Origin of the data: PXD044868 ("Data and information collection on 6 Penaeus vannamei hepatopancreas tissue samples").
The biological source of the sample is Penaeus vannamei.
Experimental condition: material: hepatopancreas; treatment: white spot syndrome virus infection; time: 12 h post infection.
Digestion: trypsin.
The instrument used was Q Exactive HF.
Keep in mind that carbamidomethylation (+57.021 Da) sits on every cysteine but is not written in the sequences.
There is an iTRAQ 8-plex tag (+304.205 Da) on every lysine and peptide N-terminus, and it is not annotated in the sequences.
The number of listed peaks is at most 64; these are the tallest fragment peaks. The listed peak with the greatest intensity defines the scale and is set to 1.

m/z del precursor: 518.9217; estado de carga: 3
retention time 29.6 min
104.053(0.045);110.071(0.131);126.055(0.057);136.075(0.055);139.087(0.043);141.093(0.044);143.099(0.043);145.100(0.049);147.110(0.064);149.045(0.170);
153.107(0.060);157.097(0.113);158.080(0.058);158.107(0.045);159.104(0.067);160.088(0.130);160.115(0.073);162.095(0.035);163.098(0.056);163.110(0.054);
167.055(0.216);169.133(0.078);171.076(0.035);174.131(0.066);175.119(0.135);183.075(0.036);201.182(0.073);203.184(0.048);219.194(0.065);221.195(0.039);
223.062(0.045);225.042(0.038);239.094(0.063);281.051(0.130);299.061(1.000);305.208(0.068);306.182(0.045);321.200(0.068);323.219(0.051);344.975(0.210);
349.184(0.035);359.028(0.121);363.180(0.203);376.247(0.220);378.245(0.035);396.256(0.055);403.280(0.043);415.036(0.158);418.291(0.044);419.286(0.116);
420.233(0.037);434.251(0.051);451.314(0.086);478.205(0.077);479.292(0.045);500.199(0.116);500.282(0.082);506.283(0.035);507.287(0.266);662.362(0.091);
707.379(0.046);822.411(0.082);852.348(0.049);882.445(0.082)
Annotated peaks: y1 +R at 175.12, y3 +MG at 363.18, y4 +N[+0.9840] at 478.21, y8 at 852.35, b1 +A at 376.25, b2 +M at 507.29, a2 at 479.29, imm M at 104.05
Peptide candidates:
1. AMPVGTTDN[+0.9840]MGR - 99%
Modified residues: deamidation on N9 | Chemical formula: C56[13C]7H107N18[15N]O22S2 | Monoisotopic mass: 1553.7485 Da | Error: -3.3 ppm | Share of listed intensity explained: 17% | Bonds covered: 6 of 11 | Protein match: Basement membrane-specific heparan sulfate proteoglycan core protein (C7M84_024880, A0A3R7MHL2) | Taxon: Penaeus vannamei | Measured neutral mass: 1553.743 Da | Stretches of unproven order: P3-V4, G5-D8, M10-G11